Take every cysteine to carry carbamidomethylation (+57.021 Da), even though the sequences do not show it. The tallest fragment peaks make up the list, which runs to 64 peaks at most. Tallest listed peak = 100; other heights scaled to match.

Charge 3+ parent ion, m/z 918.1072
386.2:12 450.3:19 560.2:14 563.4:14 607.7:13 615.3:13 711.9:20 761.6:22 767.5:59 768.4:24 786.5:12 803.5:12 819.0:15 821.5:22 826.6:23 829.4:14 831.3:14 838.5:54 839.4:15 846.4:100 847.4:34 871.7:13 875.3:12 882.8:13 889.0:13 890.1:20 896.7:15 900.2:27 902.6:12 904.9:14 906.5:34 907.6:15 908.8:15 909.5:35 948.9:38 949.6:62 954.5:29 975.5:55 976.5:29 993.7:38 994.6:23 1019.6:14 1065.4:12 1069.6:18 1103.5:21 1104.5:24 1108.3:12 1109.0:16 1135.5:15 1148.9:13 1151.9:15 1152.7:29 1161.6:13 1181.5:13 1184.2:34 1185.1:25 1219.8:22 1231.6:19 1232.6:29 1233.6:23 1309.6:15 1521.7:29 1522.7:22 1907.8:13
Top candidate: SAQVTQSTDFDELVQQEPWLSSTR
Confidence: very strong, 99%
Lower-ranked matches: nothing close
Mods: none | Monoisotopic mass: 2751.2988 Da | Error: +0.4 ppm | Explained intensity: 38% | Bond coverage: 12 of 23 | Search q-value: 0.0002 | From protein: ATP citrate synthase (KP509_10G055000, A0A8T2U1L2) | Species: Ceratopteris richardii
Peaks accounted for: 386.2 = b4; 450.3 = y4; 563.4 = y5; 615.3 = b6; 711.9 = b13++; 761.6 = b14++; 803.5 = b8; 829.4 = y7-NH3; 846.4 = y7; 847.4 = y7 iso1; 975.5 = y8; 976.5 = y8 iso1; 993.7 = b18-H2O++; 1065.4 = b10; 1069.6 = y18++; 1103.5 = y9; 1151.9 = b20++; 1184.2 = y20++; 1231.6 = y10; 1309.6 = b12; 1521.7 = b14; 1522.7 = b14 iso1

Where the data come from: The sample analysed here came from Ceratopteris richardii. Conditions of this sample: run type: fraction series; material: frond extract; extract: native extract, size exclusion chromatography. For digestion, trypsin was used. The instrument used was Orbitrap Fusion. Fragment m/z values are accurate only to about 0.5.